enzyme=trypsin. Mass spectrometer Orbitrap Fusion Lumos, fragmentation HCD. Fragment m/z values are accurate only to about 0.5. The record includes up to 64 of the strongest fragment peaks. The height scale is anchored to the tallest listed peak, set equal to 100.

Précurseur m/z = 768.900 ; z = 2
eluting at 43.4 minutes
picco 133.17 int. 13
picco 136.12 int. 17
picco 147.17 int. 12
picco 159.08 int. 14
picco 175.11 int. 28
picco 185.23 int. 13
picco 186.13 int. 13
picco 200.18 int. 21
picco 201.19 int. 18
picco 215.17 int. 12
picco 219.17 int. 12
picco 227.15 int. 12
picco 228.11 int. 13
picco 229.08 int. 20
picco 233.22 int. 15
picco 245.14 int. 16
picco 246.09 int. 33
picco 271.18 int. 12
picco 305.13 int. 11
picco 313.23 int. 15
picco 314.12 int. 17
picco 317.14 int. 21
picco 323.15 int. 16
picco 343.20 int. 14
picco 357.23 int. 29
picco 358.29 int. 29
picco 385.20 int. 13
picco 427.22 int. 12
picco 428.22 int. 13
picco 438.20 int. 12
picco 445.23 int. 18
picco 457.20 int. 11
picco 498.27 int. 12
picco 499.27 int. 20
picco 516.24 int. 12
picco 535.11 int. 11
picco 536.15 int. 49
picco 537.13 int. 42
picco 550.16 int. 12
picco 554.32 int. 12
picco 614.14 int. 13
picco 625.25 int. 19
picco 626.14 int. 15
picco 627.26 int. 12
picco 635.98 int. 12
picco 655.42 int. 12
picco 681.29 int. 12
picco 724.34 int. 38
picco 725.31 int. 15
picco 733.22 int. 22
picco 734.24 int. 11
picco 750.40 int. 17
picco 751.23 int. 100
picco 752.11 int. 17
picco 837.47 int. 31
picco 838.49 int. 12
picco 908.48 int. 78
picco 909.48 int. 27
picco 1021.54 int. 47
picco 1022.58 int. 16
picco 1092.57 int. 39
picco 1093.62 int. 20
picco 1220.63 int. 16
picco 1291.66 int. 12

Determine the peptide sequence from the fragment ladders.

The precursor sits at m/z 768.900 with charge 2+, so the neutral mass is 1535.785 Da.

Start at 19.018 (water plus a proton) and follow the y series from the C-terminus:
y1 175.11: +156.09 = R
y? 554.32: +379.21 = a gap, left open
y? 625.25: +70.93 = A
y? 724.34: +99.09 = V
y? 837.47: +113.13 = L/I
y? 908.48: +71.01 = A
y? 1021.54: +113.06 = L/I
y? 1092.57: +71.03 = A
y? 1220.63: +128.06 = K/Q
y? 1291.66: +71.03 = A
Last y ion to MH+: 245.13 = a mass that would fit M + N

b ladder, read from the N-terminal end, beginning with a proton (1.007):
b2 246.09: +245.08 = a mass that would fit M + N
b3 317.14: +71.05 = A
b4 445.23: +128.09 = K/Q
b5 516.24: +71.01 = A

What the steps support is [gap 245.08]A(K/Q)ALALVA[gap 379.21]R; they leave the rest open. L is written for L/I.

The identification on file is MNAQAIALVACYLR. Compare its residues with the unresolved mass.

MN accounts for the 245.08 gap (calc. 245.083).
CYL accounts for the 379.21 gap (calc. 379.157).
The whole peptide comes to 1535.795 Da, against 1535.785 measured.

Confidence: 0.90
Annotated peaks:
- imm Y, 136.12
- y1+, 175.11
- b2-H2O+, 228.11
- b2-NH3+, 229.08
- b2+, 246.09
- y2-NH3+, 271.18
- b3+, 317.14
- b4-H2O+, 427.22
- b4-NH3+, 428.22
- b4+, 445.23
- b5-H2O+, 498.27
- b5-NH3+, 499.27
- b5+, 516.24
- y4-H2O+, 536.15
- y4+, 554.32
- y5+, 625.25
- y6+, 724.34
- y6+ M+1, 725.31
- y7+, 837.47
- y7+ M+1, 838.49
- y8+, 908.48
- y8+ M+1, 909.48
- y9+, 1021.54
- y9+ M+1, 1022.58
- y10+, 1092.57
- y10+ M+1, 1093.62
- y11+, 1220.63
- y12+, 1291.66